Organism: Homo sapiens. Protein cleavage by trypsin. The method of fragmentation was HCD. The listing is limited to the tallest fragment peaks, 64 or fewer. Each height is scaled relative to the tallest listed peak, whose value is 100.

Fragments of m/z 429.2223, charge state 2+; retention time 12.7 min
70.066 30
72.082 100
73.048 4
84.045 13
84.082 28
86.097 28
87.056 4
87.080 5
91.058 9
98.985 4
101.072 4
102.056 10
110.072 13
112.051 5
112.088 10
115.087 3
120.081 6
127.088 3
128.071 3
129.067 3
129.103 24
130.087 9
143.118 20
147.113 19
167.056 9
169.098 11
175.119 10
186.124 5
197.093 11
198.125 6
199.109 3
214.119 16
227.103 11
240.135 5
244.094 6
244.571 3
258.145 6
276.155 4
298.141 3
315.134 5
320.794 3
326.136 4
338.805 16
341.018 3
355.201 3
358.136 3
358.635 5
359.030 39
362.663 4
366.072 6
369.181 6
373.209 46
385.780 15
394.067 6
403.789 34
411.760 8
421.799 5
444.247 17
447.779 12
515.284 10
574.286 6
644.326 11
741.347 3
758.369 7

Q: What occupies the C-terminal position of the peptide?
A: It is lysine (K).

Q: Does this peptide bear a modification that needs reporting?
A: No.

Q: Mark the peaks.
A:
| m/z | ion |
|---|---|
| 72.082 | immonium V |
| 373.209 | y3 |
| 70.066 | immonium P |
| 84.082 | immonium K-NH3 |
| 129.103 | y1-H2O |
| 147.113 | y1 |
| 444.247 | y4 |
| 214.119 | b2 |
| 84.045 | immonium E-H2O |
| 169.098 | int. AP |
| 227.103 | int. PE |
| 197.093 | b2-NH3 |
| 644.326 | y6 |
| 102.056 | immonium E |
| 515.284 | y5 |
| 130.087 | y1-NH3 |
| 758.369 | y7 |
| 258.145 | y5++ |
| 369.181 | int. EAAP |
| 244.094 | int. NE |
| 186.124 | a2 |
| 240.135 | int. AAP |
| 87.056 | immonium N |
| 326.136 | b3-NH3 |
| 276.155 | y2 |
| 199.109 | int. PE-CO |
| 355.201 | y3-H2O |
| 741.347 | y7-NH3 |
| 298.141 | int. APE |

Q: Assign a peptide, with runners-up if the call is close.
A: VNEAAPEK (99%)

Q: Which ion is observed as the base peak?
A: Identity of m/z 72.082: immonium V - the immonium ion of valine.

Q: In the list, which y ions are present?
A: y1, y2, y3, y4, y5, y6 and y7.

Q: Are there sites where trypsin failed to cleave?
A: No site was missed.